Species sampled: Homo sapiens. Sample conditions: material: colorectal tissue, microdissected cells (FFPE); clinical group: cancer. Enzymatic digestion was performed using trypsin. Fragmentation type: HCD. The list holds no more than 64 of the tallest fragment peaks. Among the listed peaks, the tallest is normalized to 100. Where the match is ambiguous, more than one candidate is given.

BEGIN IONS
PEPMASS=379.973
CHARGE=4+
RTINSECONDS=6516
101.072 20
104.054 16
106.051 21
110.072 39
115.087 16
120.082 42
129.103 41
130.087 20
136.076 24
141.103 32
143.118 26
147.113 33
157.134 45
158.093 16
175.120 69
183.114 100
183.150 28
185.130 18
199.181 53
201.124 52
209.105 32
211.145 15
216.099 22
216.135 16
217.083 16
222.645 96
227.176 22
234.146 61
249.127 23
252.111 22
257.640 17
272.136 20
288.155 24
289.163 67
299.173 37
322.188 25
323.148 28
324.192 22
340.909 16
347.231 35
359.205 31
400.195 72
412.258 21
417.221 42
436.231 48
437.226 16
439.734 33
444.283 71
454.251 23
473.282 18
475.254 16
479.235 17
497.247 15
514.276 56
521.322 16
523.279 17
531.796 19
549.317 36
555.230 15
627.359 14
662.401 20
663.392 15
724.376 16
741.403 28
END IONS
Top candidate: EVLLLAHNLPQNR
Assignment confidence: secure, 99%
Other candidates: n/a
Mods: none | Elemental formula: C67H113N21O19 | Theoretical neutral mass: 1515.8522 Da | Stretches of unproven order: E1-L4
Peak annotations: y3-17 400.195; y1 175.120; y2 289.163; y4 514.276; a2 201.124; int LAHN 436.231; y3 417.221; imm. H 110.072; y7(2+) 439.734; y6 741.403; int AHN 323.148; int LAH 322.188; y4-17(2+) 249.127; b3-18 324.192; imm. Q 101.072; y2-17 272.136; y9(2+) 531.796; y4(2+) 257.640; y9-17(2+) 523.279; y1-17 158.093; y8(2+) 475.254; y6-17 724.376; y4-17 497.247; y5 627.359